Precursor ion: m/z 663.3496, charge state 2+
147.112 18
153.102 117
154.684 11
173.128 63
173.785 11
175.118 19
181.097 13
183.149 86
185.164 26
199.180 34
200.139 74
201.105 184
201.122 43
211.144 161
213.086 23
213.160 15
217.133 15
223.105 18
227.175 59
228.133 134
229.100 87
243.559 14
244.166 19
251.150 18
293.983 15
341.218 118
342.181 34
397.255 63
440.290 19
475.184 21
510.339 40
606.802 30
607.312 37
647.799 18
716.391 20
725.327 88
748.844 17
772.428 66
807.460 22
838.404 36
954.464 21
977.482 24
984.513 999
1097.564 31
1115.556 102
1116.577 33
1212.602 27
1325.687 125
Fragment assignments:
  147.112 y1 +K
  397.255 y3 +HL
  510.339 y4 +L
  772.428 y6 +FD
  984.513 y8 +PD
  1115.556 y9 +M
  1212.602 y10 +P
  606.802 y10²⁺
  211.144 b2 +IP
  342.181 b3 +M
  183.149 a2
  1325.687 prec
  201.105 int. PM-CO
  213.086 int. PD
  229.100 int. PM
  251.150 int. LH
  475.184 int. PDFD
  725.327 int. PDFDLH
Proposed peptide: IPMPDFDLHLK, probability 0.99
PTMs: none; Error: -0.2 ppm; Bonds covered: 7 of 10; From protein: Neuroblast differentiation-associated protein AHNAK (AHNAK, Q09666); Neutral mass: 1324.685 Da; Order taken from the database: P4-D5, F6-D7, H9-L10

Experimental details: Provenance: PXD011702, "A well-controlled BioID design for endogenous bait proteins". The sample derives from Homo sapiens. Sample conditions: strain: HCT116; material: cells; treatment: doxorubicin and biotin; dose: doxorubicin 1 µM; biotin 50 µM; time: 24 h; medium: McCoy's 5A with dialyzed FBS; extract: streptavidin enrichment of biotinylated proteins. Enzyme: trypsin. Instrument | Q Exactive. Multiply charged fragments may be listed at their singly charged m/z, since the data were charge-deconvoluted.